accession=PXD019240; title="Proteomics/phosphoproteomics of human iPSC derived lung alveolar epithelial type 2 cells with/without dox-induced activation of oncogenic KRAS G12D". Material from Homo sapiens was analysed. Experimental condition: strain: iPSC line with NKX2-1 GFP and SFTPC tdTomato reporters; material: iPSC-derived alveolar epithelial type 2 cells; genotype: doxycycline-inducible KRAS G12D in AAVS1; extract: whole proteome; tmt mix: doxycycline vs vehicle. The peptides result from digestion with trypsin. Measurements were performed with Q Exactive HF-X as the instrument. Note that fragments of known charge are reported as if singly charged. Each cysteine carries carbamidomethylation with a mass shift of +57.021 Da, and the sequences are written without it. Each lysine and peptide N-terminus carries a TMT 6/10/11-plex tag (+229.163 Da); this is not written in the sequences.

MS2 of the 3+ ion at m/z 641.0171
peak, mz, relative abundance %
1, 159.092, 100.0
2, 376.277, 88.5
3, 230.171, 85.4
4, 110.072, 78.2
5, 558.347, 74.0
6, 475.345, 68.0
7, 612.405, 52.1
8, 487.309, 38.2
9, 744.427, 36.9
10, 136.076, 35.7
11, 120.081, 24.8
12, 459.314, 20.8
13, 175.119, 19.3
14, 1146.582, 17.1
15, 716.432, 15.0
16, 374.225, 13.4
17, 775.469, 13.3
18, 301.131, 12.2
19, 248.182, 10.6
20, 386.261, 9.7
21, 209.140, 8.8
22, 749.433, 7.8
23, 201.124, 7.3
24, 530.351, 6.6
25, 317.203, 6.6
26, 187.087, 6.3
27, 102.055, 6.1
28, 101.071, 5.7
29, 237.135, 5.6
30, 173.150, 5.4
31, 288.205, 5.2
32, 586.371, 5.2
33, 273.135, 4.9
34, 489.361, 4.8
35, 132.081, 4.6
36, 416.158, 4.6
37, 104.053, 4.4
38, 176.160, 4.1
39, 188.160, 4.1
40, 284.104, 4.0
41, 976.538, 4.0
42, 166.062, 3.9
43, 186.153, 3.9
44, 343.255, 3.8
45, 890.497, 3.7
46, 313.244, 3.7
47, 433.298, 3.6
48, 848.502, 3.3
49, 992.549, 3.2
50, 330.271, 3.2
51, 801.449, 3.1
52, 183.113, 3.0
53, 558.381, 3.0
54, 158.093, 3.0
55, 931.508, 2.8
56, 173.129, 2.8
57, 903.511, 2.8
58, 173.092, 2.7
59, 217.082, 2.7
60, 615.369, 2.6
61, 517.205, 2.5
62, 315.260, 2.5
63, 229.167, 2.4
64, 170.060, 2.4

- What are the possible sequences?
  SGIAWWTDYHVK
Posterior probability: 99%

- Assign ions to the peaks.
  376.28: y1; 475.35: y2; 612.41: y3; 775.47: y4; 890.50: y5; 317.20: b1; 374.23: b2; 487.31: b3; 558.35: b4; 744.43: b5; 1146.58: b8; 459.31: a3; 530.35: a4; 716.43: a5; 209.14: internal HV-CO; 217.08: internal TD; 237.14: internal HV; 273.14: internal YH-CO; 301.13: internal YH; 416.16: internal DYH; 517.21: internal TDYH; 110.07: Imm-H; 136.08: Imm-Y; 159.09: Imm-W; 230.17: tag ion

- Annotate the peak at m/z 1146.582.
  For m/z 1146.582, the assignment is b8: the first 8 residues (SGIAWWTD), charge 1+.